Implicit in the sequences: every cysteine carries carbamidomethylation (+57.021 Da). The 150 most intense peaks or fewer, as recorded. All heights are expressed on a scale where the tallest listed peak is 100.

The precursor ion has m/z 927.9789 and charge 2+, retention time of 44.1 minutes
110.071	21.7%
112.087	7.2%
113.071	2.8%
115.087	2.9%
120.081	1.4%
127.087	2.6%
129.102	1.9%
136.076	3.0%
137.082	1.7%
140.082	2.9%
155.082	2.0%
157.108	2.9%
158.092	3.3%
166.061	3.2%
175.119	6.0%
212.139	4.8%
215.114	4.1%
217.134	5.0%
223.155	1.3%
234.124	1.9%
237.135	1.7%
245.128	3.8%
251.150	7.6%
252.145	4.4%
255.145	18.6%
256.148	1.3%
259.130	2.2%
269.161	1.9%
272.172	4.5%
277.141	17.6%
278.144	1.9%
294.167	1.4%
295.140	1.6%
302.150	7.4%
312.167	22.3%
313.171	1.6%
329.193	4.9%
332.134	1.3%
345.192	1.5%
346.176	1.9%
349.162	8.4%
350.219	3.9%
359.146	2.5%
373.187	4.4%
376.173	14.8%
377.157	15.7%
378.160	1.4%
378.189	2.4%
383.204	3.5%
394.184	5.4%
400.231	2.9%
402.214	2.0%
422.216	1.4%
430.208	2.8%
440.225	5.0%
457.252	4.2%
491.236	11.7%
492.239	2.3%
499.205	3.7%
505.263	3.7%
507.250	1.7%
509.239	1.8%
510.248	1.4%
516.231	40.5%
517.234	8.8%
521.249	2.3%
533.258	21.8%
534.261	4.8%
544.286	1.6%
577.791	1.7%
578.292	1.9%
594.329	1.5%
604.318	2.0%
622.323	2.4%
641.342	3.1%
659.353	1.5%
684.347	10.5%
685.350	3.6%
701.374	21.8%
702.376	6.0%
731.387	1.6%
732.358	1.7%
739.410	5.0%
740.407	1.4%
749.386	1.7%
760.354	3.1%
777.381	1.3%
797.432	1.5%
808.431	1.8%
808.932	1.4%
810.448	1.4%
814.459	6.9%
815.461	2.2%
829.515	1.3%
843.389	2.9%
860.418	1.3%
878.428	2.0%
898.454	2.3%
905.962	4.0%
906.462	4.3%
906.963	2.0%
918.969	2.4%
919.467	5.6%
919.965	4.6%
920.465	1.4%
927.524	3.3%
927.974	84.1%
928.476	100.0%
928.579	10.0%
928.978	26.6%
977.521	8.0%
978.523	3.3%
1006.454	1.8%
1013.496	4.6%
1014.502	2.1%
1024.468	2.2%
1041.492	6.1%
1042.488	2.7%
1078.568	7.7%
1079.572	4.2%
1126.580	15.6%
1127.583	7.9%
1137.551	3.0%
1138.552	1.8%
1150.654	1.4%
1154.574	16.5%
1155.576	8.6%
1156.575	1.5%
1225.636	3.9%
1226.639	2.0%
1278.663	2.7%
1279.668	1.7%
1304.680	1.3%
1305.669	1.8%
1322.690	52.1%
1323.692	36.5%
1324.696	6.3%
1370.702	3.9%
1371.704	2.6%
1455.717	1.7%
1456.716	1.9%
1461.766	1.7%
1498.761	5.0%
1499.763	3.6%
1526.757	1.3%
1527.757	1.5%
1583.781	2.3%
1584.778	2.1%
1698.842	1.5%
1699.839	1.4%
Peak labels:
y1 +R 175.119
y2 +P 272.172
y3 +G 329.193
y4 +A 400.231
y5 +G 457.252
y6 +F 604.318
y7 +P 701.374
y8 +L 814.459
y9 +Y 977.521
y10 +T 1078.568
y11 +F 1225.636
y12 +P 1322.690
y14^2+ +HR 808.431
b3 +(pyro)-QQH 377.157
b4 +R 533.258
b6 +PF 777.381
b7 +T 878.428
b8 +Y 1041.492
b8^2+ 521.249
b9 +L 1154.574
b9^2+ 577.791
b12 +PFG 1455.717
b13 +A 1526.757
b14 +G 1583.781
y1-H2O 157.108
y1-NH3 158.092
y2-NH3 255.145
y3-NH3 312.167
y4-NH3 383.204
y5-NH3 440.225
y7-NH3 684.347
y8-NH3 797.432
y12-H2O 1304.680
y12-NH3 1305.669
y13-NH3 1461.766
y13-NH3^2+ 731.387
b3-H2O 359.146
b4-NH3 516.231
b6-NH3 760.354
b7-H2O 860.418
b8-NH3 1024.468
b9-NH3 1137.551
a3 349.162
a4 505.263
a6 749.386
a8 1013.496
a9 1126.580
a13 1498.761
precursor-H2O^2+ 918.969
precursor-NH3^2+ 919.467
precursor^2+ 927.974
internal GP-CO 127.087
internal GP 155.082
internal PF-CO 217.134
internal PF 245.128
internal HR 294.167
internal PFG 302.150
internal PFT 346.176
internal PFGA 373.187
internal PFGAG 430.208
internal PFTY 509.239
internal PFTYL 622.323
immonium H 110.071
immonium R-NH3 112.087
immonium F 120.081
immonium Y 136.076
y2-NH3 iso1 256.148
y3-NH3 iso1 313.171
b3 iso1 378.160
b4-NH3 iso1 517.234
b4 iso1 534.261
b9^2+ iso1 578.292
y7-NH3 iso1 685.350
y7 iso1 702.376
y14^2+ iso1 808.932
y8 iso1 815.461
precursor-NH3^2+ iso1 919.965
precursor-NH3^2+ iso2 920.465
precursor^2+ iso1 928.476
precursor^2+ iso2 928.978
y9 iso1 978.523
a8 iso1 1014.502
b8 iso1 1042.488
y10 iso1 1079.572
a9 iso1 1127.583
b9-NH3 iso1 1138.552
b9 iso1 1155.576
b9 iso2 1156.575
y11 iso1 1226.639
y12 iso1 1323.692
y12 iso2 1324.696
b12 iso1 1456.716
a13 iso1 1499.763
b13 iso1 1527.757
b14 iso1 1584.778
Assignment: (pyro)-QQHRPFTYLPFGAGPR
Confidence: 99%
Calculated mass: 1853.9325 Da | From protein: Thromboxane-A synthase (TBXAS1, P24557) | Organism: Homo sapiens | Order not fixed by the main ion series: Q1-Q2

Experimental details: Source species: Homo sapiens. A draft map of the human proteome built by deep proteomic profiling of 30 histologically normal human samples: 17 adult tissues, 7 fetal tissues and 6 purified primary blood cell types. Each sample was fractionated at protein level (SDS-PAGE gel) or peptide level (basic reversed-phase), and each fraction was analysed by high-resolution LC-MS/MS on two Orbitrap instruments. Experimental condition: clinical group: histologically normal; time: adult; material: platelets; extract: SDS-PAGE gel protein fractionation; method: gel fractionation, LTQ Orbitrap Velos; fraction: 27. The digesting enzyme was trypsin. Frag. method: HCD.